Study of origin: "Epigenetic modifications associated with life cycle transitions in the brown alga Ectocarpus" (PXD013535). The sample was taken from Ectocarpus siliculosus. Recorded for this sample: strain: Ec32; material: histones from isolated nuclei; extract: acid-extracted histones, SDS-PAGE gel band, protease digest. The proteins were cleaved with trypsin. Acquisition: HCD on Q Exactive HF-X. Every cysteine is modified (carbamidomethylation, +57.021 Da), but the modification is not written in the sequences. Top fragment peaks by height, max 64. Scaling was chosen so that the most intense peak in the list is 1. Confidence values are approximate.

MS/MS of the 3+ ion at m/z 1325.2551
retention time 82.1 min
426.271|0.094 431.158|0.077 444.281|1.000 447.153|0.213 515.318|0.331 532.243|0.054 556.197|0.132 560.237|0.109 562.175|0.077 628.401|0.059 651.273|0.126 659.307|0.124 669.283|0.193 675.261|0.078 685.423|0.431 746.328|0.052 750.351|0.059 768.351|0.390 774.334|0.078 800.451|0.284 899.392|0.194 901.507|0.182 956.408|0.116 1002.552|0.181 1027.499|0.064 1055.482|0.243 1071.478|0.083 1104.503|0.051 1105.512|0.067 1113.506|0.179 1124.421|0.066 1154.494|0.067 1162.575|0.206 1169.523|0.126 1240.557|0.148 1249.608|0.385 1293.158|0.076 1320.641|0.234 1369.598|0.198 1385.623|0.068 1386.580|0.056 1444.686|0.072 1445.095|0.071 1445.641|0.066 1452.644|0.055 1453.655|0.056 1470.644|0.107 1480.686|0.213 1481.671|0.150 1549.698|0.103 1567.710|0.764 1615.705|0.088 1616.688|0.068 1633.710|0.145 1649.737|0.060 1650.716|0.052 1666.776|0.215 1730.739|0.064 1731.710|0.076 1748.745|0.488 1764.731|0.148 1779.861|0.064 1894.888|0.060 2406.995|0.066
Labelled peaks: 444.281 is y4+, 515.318 is y5+ +A, 628.401 is y6+ +L, 685.423 is y7+ +G, 800.451 is y8+ +N(deam), 1002.552 is y10+ +TT, 1162.575 is y11+ +C, 1249.608 is y12+ +S, 1320.641 is y13+ +A, 1480.686 is y14+ +C, 1567.710 is y15+ +S, 1666.776 is y16+ +V, 1779.861 is y17+ +L, 1894.888 is y18+ +D, 1113.506 is y21++ +PSM(ox), 556.197 is b5+, 669.283 is b6+ +I, 768.351 is b7+ +V, 899.392 is b8+ +M, 956.408 is b9+ +G, 1055.482 is b10+ +V, 1169.523 is b11+ +N, 1240.557 is b12+ +A, 1369.598 is b13+ +E, 1470.644 is b14+ +T, 1633.710 is b15+ +Y, 1748.745 is b16+ +D, 1154.494 is b21++, 426.271 is y4-H2O+, 1549.698 is y15-H2O+, 1649.737 is y16-NH3+, 1104.503 is y21-H2O++, 651.273 is b6-H2O+, 1452.644 is b14-H2O+, 1615.705 is b15-H2O+, 1616.688 is b15-NH3+, 1730.739 is b16-H2O+, 1731.710 is b16-NH3+, 447.153 is int(DPSM(ox)), 560.237 is int(PSM(ox)DL), 659.307 is int(PSM(ox)DLV), 1453.655 is b14-H2O+ iso1
First choice: DDSHTIVMGVNAETYDPSM(ox)DLVSCASCTTN(deam)GLAPTVK
Estimated confidence: probable
Could also be: DDSHTIVMGVNAETYDP(ox)SMDLVSCASCTTN(deam)GLAPTVK - unlikely
Too few site-determining ions to place the modification firmly.
Formula: C163H261N43O64S4 | Precursor mass error: +1.5 ppm | Share of listed intensity explained: 83% | Cleavages seen: 26 of 36